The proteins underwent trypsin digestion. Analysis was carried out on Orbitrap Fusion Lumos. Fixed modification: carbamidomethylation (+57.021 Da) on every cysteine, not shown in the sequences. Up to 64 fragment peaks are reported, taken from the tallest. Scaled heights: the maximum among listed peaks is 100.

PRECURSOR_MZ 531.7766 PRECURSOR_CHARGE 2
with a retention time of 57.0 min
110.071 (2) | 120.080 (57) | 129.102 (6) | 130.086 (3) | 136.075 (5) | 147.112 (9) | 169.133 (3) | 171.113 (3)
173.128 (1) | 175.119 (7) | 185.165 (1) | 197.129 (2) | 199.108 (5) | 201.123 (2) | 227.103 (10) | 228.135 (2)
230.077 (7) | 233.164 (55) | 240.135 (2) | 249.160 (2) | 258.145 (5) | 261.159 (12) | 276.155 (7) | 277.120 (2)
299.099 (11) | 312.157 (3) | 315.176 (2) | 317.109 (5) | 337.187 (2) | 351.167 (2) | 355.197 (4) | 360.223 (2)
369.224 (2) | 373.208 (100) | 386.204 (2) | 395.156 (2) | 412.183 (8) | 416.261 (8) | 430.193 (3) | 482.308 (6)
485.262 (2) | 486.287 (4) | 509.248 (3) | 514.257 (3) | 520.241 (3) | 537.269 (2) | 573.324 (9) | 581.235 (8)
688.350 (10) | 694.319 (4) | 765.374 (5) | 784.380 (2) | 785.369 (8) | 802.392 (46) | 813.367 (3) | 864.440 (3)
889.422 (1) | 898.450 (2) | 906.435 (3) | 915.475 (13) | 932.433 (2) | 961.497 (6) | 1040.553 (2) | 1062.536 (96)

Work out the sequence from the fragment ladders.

The neutral mass calculated from the precursor m/z 531.7766 and charge 2+ is 1061.539 Da.

In the y series, reading runs from the C-terminus and begins at water plus a proton (19.018):
y1 147.112: +128.094 = K
y2 276.155: +129.043 = E
y3 373.208: +97.053 = P
y4 486.287: +113.079 = L/I
y5 573.324: +87.037 = S
y6 688.350: +115.026 = D
y7 802.392: +114.042 = N
y8 915.475: +113.083 = L/I
MH+ minus the last y ion: 147.07 = F

The spectrum is assigned to FLNDSIPEK, calculated mass 1061.539 Da. The masses do not tell L from I, so that choice is not read from the ladders.

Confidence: 99%
Fragment assignments: 120.080 (F immonium), 129.102 (y1-H2O), 130.086 (y1-NH3), 147.112 (y1), 173.128 (internal SI-CO), 199.108 (internal PE-CO), 201.123 (internal SI), 227.103 (internal PE), 228.135 (internal LN), 230.077 (internal ND), 233.164 (a2), 258.145 (y2-H2O), 261.159 (b2), 276.155 (y2), 299.099 (internal NDS-H2O), 317.109 (internal NDS), 355.197 (y3-H2O), 373.208 (y3), 430.193 (internal LNDS), 486.287 (y4), 573.324 (y5), 688.350 (y6), 784.380 (y7-H2O), 785.369 (y7-NH3), 802.392 (y7), 898.450 (y8-NH3), 915.475 (y8)